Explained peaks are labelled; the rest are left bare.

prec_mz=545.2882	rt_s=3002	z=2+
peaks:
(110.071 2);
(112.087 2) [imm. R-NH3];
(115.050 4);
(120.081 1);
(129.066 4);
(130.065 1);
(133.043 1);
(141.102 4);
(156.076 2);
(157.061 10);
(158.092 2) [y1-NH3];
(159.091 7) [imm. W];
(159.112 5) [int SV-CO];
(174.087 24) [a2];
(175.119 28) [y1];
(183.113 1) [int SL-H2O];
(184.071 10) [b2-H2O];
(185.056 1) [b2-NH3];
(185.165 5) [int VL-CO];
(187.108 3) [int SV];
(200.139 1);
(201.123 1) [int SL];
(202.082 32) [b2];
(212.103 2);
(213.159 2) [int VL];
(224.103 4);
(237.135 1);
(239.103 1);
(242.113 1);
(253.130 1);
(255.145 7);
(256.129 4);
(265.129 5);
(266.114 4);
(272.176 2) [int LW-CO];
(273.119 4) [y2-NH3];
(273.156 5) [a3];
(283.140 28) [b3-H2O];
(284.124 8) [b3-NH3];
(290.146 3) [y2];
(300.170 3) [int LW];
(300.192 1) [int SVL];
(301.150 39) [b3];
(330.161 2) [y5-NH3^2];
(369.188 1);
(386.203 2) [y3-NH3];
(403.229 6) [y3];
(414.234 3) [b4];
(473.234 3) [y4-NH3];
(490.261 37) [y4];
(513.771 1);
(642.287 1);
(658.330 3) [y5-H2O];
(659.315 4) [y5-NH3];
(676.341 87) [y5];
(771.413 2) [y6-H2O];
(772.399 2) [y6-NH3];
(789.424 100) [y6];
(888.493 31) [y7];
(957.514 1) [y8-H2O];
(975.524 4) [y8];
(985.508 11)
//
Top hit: NSVLWSLDR (firm)
Modifications: none | Chemical formula: C48H76N14O15 | Calculated mass: 1088.5615 Da | Precursor mass error: +0.4 ppm | Bond coverage: 8 of 8 | Neutral mass: 1088.562 Da | Stretches of unproven order: none

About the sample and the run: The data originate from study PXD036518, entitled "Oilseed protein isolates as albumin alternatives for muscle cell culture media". Experimental condition: organism: Brassica napus; material: rapeseed protein isolate; extract: alkaline extraction, acid precipitation, soluble at pH 7.2, ultrafiltration 3 kDa. Digested with trypsin. Mass spectrometer: Orbitrap Exploris 480. Fragmentation method: HCD.